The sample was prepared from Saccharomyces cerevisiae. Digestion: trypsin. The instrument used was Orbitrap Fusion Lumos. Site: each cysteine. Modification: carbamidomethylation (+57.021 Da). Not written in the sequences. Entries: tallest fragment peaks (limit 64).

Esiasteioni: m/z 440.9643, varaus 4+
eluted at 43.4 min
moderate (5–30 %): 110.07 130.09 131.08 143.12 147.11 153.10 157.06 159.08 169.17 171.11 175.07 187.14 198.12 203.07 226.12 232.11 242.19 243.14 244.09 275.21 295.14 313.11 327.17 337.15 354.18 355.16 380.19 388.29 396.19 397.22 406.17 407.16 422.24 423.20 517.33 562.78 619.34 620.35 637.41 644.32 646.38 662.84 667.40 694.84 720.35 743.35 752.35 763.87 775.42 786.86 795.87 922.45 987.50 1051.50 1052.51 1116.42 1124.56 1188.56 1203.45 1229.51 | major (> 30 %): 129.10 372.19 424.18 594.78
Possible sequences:
#1 VASDTVHEM[Oxidation]EEELKK, 99%
Intensity explained: 47% | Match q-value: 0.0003 | From protein: Structural maintenance of chromosomes protein 4 (SMC4, Q12267) | Species: Saccharomyces cerevisiae | Stretches of unproven order: V1-A2
Peak identities:
y1	147.11
y2	275.21
y3	388.29
y4	517.33
y5	646.38
y6	775.42
y7	922.45
y8	1051.50
y9	1188.56
y9^2+	594.78
y10^2+	644.32
y11^2+	694.84
y12^2+	752.35
y13^2+	795.87
b2	171.11
y1-H2O	129.10
y1-NH3	130.09
y8-CH4SO	987.50
y9-CH4SO	1124.56
y9-CH4SO^2+	562.78
y11-CH4SO^2+	662.84
y12-CH4SO^2+	720.35
y12-H2O^2+	743.35
y13-CH4SO^2+	763.87
y13-H2O^2+	786.86
b2-H2O	153.10
b4-H2O	355.16
a2	143.12
H immonium	110.07